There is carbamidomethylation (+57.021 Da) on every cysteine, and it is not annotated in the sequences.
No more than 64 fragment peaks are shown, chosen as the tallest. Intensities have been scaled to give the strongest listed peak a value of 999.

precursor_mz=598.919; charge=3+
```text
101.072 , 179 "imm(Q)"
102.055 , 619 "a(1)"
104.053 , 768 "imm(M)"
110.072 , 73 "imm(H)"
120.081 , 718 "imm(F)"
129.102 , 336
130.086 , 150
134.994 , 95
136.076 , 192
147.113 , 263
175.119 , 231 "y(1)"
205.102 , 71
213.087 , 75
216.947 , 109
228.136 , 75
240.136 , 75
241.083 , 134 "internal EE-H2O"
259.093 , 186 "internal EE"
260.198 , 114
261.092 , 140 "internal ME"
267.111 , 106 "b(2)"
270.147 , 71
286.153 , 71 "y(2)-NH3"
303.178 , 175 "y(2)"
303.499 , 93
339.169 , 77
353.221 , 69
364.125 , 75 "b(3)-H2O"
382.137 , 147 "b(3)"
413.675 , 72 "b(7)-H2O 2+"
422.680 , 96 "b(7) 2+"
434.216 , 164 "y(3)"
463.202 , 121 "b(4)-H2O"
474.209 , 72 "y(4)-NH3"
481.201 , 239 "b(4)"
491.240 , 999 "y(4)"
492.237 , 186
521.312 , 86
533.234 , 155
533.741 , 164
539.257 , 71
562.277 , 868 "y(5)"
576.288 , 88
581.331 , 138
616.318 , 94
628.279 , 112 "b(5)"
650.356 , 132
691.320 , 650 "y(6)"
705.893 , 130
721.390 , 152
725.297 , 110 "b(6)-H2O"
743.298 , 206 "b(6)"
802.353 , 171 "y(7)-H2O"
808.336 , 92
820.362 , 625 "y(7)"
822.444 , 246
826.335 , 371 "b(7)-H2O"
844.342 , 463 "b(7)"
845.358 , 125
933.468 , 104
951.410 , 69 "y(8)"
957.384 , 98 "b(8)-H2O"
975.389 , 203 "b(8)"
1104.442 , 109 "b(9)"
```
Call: EHDVFDTMEEAGMQR
How sure: confident, 99%
PTMs: none
Share of listed intensity explained: 71%
Backbone bonds with an ion: 13 of 14
Observed mass: 1793.735 Da

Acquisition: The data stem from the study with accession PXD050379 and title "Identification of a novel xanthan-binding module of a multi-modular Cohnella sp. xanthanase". The sample material stems from Cohnella sp. Recorded for this sample: strain: 56 VKM B-36720; genome: JAZDQE000000000; material: culture supernatant (secretome); extract: in-gel tryptic digest. Enzyme: trypsin. Mass spectrometer Q Exactive HF, fragmentation HCD.